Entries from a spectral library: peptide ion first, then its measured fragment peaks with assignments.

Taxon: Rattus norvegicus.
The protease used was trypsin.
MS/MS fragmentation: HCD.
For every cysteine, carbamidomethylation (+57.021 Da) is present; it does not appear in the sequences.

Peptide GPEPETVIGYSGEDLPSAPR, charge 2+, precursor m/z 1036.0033
102.056 2 immonium E
115.106 4
115.115 4
115.162 5
115.171 4
115.218 3
115.226 3
127.087 10 a2+
138.725 3
138.737 3
138.837 2
138.848 2
151.289 2
151.302 2
155.082 14 b2+
175.120 3 y1+
199.109 2 int. PE-CO
204.088 3
227.103 16 int. PE
228.136 3
230.114 3
256.130 4 a3+
272.172 18 y2+
284.124 20 b3+
310.140 6 int. PET-H2O
328.150 12 int. PET
343.210 3 y3+
383.191 6
385.173 3
409.209 7
427.219 20 int. PETV
430.243 3 y4+
439.236 3
453.200 4 int. PEPE
457.244 5
466.235 3
484.244 3
510.217 15 b5+
511.229 3
512.312 4
522.296 3
523.269 3
527.294 49 y5+
540.303 16 int. PETVI
579.318 4
593.256 7 b6-H2O+
597.328 4 int. PETVIG
611.267 11 b6+
640.378 32 y6+
643.317 7
653.317 1 int. PEPETV
675.314 3
682.341 6 a7+
692.324 23 b7-H2O+
710.335 37 b7+
735.356 3
755.407 5 y7+
760.390 4
774.417 8
778.400 3
779.401 3
795.430 5 a8+
796.404 8
805.408 15 b8-H2O+
823.421 29 b8+
862.435 3 b9-H2O+
880.440 8 b9+
884.451 3 y8+
885.442 10 y17-H2O++
894.445 67 y17++
941.468 20 y9+
1004.444 3
1018.488 3
1025.494 4 b10-H2O+
1026.998 14 p-H2O++
1028.500 39 y10+
1043.505 9 b10+
1112.532 2 b11-H2O+
1130.541 6 b11+
1131.515 2
1148.528 3
1165.589 3
1166.558 10
1179.569 2
1191.564 19 y11+
1248.372 2
1248.586 100 y12+
1252.569 2
1261.608 3
1361.670 66 y13+
1396.660 4
1431.620 6 b14+
1460.740 15 y14+
1469.703 3
1526.703 3 b15-H2O+
1544.716 7 b15+
1560.772 4
1561.776 12 y15+
1563.755 4
1787.875 8 y17+
Estimated confidence: confident

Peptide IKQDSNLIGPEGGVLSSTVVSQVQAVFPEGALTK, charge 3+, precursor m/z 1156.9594
129.102 7 y1-H2O+
175.119 4
185.165 8 int. VL-CO
213.160 10 int. VL
248.161 7 y2+
262.151 10
314.207 6
315.167 4 int. SNL
361.245 10 y3+
367.234 8
391.194 10
414.235 9 int. VVSQ
416.178 9
462.231 10
489.302 14 y5+
495.292 4
497.238 11
513.303 10
576.274 4
610.320 11
613.329 6
628.330 13
633.296 56
657.324 8
685.353 11
715.400 100 y7+
732.365 19
738.385 15
756.391 27
782.407 4 b7-NH3+
799.429 24 b7+
803.399 10
804.931 7 b16++
844.453 7 y8-H2O+
851.457 4
862.467 93 y8+
869.470 20
880.957 9
889.962 11 b18-H2O++
890.453 33 b18-NH3++
891.441 11
895.482 10 b8-NH3+
898.973 8 b18++
912.516 62 b8+
934.500 7
939.500 18 b19-H2O++
948.499 11 b19++
952.499 9 b9-NH3+
961.537 46 y9+
966.500 7
969.538 15 b9+
970.535 18 b9+ M+1
971.525 7
984.523 6
998.051 16 b20++
998.539 19
999.016 9
999.477 11
1019.474 17
1032.572 52 y10+
1041.533 8
1042.054 9
1049.487 19
1050.507 10
1083.573 12
1096.570 7 b22-H2O++
1097.568 9
1105.592 11 b22++
1138.047 9
1143.609 16 y11-NH3+
1146.576 21
1155.126 19 b23++
1159.597 6
1160.633 64 y11+
1163.611 4
1182.530 17
1195.618 8
1219.653 8
1254.667 13 b25++
1259.701 29 y12+
1279.165 9
1280.653 6
1283.573 12
1304.682 9
1340.611 48
1378.698 7
1387.762 15 y13+
1408.713 11
1441.660 41
1474.797 36 y14+
1476.777 13
1521.820 5 b15+
1554.742 20
1573.862 20 y15+
1625.744 8
1677.815 8
1682.788 12
1797.813 15
1995.033 8
1997.011 4
Estimated confidence: confident